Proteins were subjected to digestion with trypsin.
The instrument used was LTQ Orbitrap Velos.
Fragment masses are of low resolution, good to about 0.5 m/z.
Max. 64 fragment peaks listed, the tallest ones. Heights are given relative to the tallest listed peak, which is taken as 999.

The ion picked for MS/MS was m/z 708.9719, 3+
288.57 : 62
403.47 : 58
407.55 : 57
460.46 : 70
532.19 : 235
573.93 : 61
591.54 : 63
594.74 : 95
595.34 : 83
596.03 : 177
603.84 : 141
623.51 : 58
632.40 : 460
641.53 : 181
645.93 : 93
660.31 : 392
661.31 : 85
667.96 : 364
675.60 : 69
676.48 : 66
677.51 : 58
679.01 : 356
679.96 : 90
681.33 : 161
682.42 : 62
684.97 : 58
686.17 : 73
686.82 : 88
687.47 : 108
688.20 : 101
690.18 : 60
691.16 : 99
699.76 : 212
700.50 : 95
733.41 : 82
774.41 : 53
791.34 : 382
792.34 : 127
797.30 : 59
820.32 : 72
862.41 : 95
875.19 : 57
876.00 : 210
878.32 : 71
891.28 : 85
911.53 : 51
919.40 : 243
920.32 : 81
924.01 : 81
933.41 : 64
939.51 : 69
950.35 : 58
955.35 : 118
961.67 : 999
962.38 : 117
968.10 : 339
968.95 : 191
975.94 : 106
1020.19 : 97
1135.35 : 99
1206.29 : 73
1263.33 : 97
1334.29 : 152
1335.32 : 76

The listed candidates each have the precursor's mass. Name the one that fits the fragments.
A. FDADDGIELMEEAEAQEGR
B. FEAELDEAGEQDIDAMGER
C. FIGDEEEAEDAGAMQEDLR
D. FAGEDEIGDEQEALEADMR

FIGDEEEAEDAGAMQEDLR, labeled C. Compare the matched b and y ions: 1 for A, 4 for B, 16 for C and 4 for D.

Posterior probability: 99%
Peak assignments: 532.19 (y4); 594.74 (b11-H2O++); 603.84 (b11++); 632.40 (b12++); 660.31 (y5); 661.31 (y5 isotope); 667.96 (b13++); 691.16 (b6); 733.41 (b14++); 791.34 (y6); 792.34 (y6 isotope); 797.30 (b15++); 820.32 (b7); 862.41 (y7); 891.28 (b8); 919.40 (y8); 920.32 (y8 isotope); 924.01 (y17-H2O++); 975.94 (b18++); 1135.35 (b10); 1206.29 (b11); 1263.33 (b12)